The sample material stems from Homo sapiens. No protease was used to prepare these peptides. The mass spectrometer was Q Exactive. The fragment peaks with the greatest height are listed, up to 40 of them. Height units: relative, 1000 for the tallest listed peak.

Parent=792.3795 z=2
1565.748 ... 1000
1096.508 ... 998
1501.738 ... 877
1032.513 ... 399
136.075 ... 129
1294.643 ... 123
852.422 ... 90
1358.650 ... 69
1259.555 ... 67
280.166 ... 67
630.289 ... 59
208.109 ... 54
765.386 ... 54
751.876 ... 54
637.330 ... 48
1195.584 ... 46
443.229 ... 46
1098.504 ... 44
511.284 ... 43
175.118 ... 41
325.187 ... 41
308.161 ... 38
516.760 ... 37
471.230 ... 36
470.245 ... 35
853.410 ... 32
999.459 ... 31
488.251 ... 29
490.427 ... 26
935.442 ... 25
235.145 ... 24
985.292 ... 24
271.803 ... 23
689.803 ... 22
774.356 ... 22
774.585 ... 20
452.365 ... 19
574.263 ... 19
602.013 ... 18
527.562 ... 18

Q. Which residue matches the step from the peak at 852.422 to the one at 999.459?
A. The interval measures 147.037 and matches methionine (M) with oxidation, residue mass 147.035.

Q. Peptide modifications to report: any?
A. Yes. Mods: oxidation on M6.

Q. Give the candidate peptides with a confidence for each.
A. QPVYPM[+15.9949]SQLSFDR (confidence 99%)

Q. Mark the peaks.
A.
y_1: 175.12
y_5: 637.33
y_6: 765.39
y_7: 852.42
y_8: 999.46
y_9: 1096.51
y_10^2+: 630.29
y_11: 1358.65
b_3: 325.19
b_4: 488.25
y_9-CH4SO: 1032.51
y_11-CH4SO: 1294.64
b_2-H2O: 208.11
b_3-NH3: 308.16
b_4-H2O: 470.25
imm(Y): 136.08

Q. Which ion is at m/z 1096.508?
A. For m/z 1096.508, the assignment is y_9: the last 9 residues (PMSQLSFDR), charge 1+.

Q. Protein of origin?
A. Tyrosine-protein kinase JAK1 (JAK1, P23458), residues 565 to 577.